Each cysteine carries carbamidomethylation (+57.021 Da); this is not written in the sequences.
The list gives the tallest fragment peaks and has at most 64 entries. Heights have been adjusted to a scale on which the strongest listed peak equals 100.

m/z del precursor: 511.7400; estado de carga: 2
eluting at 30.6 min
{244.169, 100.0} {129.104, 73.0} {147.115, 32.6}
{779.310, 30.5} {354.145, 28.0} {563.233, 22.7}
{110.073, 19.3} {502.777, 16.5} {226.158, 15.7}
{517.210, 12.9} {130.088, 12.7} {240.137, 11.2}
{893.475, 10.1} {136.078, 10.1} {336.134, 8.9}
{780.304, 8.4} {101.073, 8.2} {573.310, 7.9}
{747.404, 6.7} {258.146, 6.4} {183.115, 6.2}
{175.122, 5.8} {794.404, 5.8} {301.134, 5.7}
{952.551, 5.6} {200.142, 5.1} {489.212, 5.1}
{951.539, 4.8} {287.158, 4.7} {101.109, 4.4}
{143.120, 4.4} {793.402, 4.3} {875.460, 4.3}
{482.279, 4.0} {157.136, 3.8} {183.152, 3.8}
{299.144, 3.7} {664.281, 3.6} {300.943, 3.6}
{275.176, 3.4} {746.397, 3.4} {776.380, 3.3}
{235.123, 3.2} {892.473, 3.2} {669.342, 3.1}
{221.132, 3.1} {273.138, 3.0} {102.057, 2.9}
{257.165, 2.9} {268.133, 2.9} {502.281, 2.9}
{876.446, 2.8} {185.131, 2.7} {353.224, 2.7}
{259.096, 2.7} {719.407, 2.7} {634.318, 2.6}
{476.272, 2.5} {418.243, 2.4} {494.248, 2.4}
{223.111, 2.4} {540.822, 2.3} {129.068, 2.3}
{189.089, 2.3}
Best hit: SEHYFDPK
Match confidence: firm
Modified residues: none; Mass error: +14.6 ppm; Bonds covered: 5 of 7; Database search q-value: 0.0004; Neutral mass: 1021.465 Da; Residues the ladder does not order: S1-H3
Ions assigned:
ion	m/z
y1	147.12
y2	244.17
b3	354.15
b4	517.21
b5	664.28
b6	779.31
y1-H2O	129.10
y1-NH3	130.09
y2-H2O	226.16
b3-H2O	336.13
a2	189.09
a4	489.21
internal HY-CO	273.14
internal HY	301.13
internal HYFD	563.23
K immonium	101.11
E immonium	102.06
H immonium	110.07
Y immonium	136.08

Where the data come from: Recorded for this sample: material: bacterial cells; medium: meat simulation medium; time: exponential growth phase. Peptides were generated by digestion with trypsin. Instrument and fragmentation method: Q Exactive HF-X, HCD.